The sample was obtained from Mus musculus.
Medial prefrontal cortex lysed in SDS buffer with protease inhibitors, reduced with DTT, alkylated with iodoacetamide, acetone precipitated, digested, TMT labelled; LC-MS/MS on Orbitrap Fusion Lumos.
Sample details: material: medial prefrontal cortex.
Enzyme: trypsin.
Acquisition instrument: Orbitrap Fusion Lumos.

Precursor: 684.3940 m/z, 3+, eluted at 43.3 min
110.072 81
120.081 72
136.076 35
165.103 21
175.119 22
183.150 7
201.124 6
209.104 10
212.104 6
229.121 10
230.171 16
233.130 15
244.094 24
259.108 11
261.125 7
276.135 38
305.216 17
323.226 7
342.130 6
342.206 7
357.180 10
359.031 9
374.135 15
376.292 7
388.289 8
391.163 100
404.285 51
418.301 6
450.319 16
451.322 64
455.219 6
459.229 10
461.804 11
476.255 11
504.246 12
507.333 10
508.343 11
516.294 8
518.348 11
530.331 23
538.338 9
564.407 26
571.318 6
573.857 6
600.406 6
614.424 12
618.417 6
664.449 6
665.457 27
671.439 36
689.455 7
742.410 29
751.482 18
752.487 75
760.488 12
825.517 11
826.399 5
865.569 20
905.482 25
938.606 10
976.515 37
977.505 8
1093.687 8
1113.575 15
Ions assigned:
175.119	y(1) +R
530.331	y(4) +ELI
742.410	y(6) +PD
905.482	y(7) +Y
976.515	y(8) +A
1113.575	y(9) +H
404.285	b(1) +[TMTpro]-V
614.424	b(3) +PL
671.439	b(4) +G
825.517	b(6) +PG
938.606	b(7) +L
538.338	b(8)²⁺ +H
573.857	b(9)²⁺ +A
376.292	a(1)
212.104	internal GPG
342.130	internal PDE
455.219	internal PDEL
110.072	imm H
136.076	imm Y
305.216	tag ion
Possible sequences: {"[TMTpro]-VPLGPGLHAYPDELIR": "99%"}
Modifications: a TMTpro tag on the N-terminus | Chemical formula: C89[13C]7H152N22[15N]2O25 | Intensity explained: 36% | Backbone bonds with an ion: 10 of 15 | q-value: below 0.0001 | Protein match: Cullin-7 (Cul7, Q8VE73) | Protein positions: 12-27 | Taxon: Mus musculus | Stretches of unproven order: P2-L3, P5-G6, P11-D12, E13-I15